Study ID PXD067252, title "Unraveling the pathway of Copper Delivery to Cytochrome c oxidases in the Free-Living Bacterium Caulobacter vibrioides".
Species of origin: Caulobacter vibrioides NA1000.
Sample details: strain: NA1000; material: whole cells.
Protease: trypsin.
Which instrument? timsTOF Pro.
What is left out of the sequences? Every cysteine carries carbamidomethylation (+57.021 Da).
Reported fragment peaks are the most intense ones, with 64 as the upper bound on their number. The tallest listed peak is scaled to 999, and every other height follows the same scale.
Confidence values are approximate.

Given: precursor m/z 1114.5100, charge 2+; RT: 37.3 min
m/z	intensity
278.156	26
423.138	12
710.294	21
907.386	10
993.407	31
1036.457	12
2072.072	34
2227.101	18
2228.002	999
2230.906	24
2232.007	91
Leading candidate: GVCFDTGGISIKPADGMEDMK
Confidence: 90%
Elemental formula: C93H150N24O33S3; Neutral mass: 2227.005 Da; Order not fixed by the main ion series: G1-V2, C3-I9, S10-K12, P13-D15, G16-D19, M20-K21
Matched peaks:
ion	m/z
precursor	2228.00
y9	993.41
y2	278.16
y6	710.29
y19^2	1036.46
b9	907.39